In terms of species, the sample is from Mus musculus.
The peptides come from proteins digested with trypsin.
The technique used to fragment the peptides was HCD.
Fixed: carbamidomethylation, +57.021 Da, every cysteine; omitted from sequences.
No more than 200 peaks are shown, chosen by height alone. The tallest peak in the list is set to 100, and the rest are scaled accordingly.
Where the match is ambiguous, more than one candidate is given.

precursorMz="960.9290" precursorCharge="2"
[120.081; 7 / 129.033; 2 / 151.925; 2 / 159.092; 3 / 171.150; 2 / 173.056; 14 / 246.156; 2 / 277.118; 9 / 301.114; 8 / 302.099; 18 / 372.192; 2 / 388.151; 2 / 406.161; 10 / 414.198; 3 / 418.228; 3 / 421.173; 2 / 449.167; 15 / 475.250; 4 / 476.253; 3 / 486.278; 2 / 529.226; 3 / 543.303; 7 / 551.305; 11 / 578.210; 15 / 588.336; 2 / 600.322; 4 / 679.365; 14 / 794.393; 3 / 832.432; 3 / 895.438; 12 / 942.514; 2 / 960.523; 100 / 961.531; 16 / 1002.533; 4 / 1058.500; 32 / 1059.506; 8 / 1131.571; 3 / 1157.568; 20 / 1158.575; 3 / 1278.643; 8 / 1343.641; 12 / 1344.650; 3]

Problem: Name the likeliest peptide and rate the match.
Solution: (carb)-EEFEWVYTDQPHAAR
Estimated confidence: good, 90%
Other contenders: none

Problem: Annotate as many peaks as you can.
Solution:
* 120.081 = imm(F)
* 159.092 = imm(W)
* 173.056 = b1
* 246.156 = y2
* 277.118 = EF internal
* 302.099 = b2
* 388.151 = EFE-H2O internal
* 406.161 = EFE internal
* 421.173 = a3
* 449.167 = b3
* 551.305 = y5
* 578.210 = b4
* 679.365 = y6
* 794.393 = y7
* 895.438 = y8
* 1058.500 = y9
* 1059.506 = y9 isotope
* 1157.568 = y10
* 1158.575 = y10 isotope
* 1343.641 = y11
* 1344.650 = y11 isotope

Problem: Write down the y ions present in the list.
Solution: y2, y5, y6, y7, y8, y9, y10 and y11.

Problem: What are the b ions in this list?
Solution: b1, b2, b3 and b4.

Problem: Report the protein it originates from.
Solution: Sphingolipid delta(4)-desaturase DES1 (Degs1, O09005), residues 8 to 22.

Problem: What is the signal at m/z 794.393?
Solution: What appears at m/z 794.393 is y7, namely the last 7 residues (DQPHAAR), charge 1+.